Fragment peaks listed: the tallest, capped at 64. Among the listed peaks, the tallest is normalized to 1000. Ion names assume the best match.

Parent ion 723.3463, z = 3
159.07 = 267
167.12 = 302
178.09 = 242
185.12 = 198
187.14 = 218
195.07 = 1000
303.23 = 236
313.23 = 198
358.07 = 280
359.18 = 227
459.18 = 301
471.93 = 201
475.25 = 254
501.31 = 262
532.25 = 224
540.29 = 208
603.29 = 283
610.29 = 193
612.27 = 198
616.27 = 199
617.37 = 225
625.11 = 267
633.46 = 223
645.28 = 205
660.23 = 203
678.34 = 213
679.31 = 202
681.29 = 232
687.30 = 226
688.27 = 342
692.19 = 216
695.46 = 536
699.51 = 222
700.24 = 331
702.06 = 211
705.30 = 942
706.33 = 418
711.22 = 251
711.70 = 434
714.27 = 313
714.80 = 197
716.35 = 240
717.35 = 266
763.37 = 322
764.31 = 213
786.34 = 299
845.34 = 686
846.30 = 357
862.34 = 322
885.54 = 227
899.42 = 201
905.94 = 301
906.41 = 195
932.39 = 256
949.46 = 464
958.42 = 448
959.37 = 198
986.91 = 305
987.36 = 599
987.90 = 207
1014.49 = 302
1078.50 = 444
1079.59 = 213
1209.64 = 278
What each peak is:
* 303.23 = y2
* 501.31 = y4
* 616.27 = y5
* 763.37 = y6
* 862.34 = y7
* 949.46 = y8
* 475.25 = y8++
* 1078.50 = y9
* 1209.64 = y10
* 905.94 = y16++
* 987.36 = y17++
* 195.07 = b2
* 358.07 = b3
* 459.18 = b4
* 645.28 = b6
* 716.35 = b7
* 845.34 = b8
* 958.42 = b9
* 167.12 = a2
* 846.30 = b8 iso1
* 959.37 = b9 iso1
* 1079.59 = y9 iso1
Best match: GHYTEGAELMESVM[Oxidation]DVVRK isolated at M+1 (prob. 99%)
Modified residues: oxidation on M14 | Monoisotopic mass: 2166.0085 Da | Cleavages seen: 14 of 18 | Precursor neutral mass: 2167.017 Da (M+1 peak) | Residues the ladder does not order: G1-H2, E5-G6, R18-K19

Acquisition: Sampled organism(s): Homo sapiens. The study asks how long-lived oocytes keep mitochondrial activity while avoiding reactive oxygen species, and whether early oocytes lack mitochondrial complex I. In this human dataset, primordial follicles and ovarian somatic cells from ovarian surgery tissue (pooled from two individuals) were compared by label-free proteomics. Experimental condition: clinical group: ovarian surgery patients. The digestion used trypsin. Mass spectrometer: Orbitrap Eclipse. Fragmentation method: HCD. MS2 resolution: low (0.5 m/z tolerance).